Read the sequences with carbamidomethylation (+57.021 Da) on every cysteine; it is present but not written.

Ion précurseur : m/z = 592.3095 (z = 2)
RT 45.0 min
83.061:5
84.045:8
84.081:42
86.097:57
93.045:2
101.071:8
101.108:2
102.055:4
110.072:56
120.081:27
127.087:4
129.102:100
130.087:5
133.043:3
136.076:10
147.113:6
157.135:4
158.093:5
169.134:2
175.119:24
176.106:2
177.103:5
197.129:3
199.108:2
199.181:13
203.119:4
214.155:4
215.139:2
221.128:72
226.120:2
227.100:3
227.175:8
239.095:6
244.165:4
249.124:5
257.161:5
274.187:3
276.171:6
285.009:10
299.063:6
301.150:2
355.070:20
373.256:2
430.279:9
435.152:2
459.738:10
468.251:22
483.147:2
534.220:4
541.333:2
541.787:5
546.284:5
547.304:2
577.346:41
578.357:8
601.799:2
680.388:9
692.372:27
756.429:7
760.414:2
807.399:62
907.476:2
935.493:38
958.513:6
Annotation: 175.119 [y1 +R], 274.187 [y2 +V], 373.256 [y3 +V], 430.279 [y4 +G], 577.346 [y5 +F], 692.372 [y6 +D], 807.399 [y7 +D], 935.493 [y8 +K], 468.251 [y8++], 541.787 [y9++ +F], 249.124 [b2 +TF], 158.093 [y1-NH3], 257.161 [y2-NH3], 459.738 [y8-NH3++], 221.128 [a2], 276.171 [int(FK)], 435.152 [int(DDFG)], 84.081 [K-NH3 immonium], 101.108 [K immonium], 120.081 [F immonium]
ID: TFKDDFGVVR (confident, 99%)
Modifications: none | Error: +0.9 ppm | Explained intensity: 49% | Bonds covered: 9 of 9 | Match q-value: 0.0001 | Order taken from the database: none

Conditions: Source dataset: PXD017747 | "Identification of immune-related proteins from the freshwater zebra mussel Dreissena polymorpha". Species: Dreissena polymorpha. Digestion enzyme: trypsin. What were the spectra measured on? Q Exactive HF.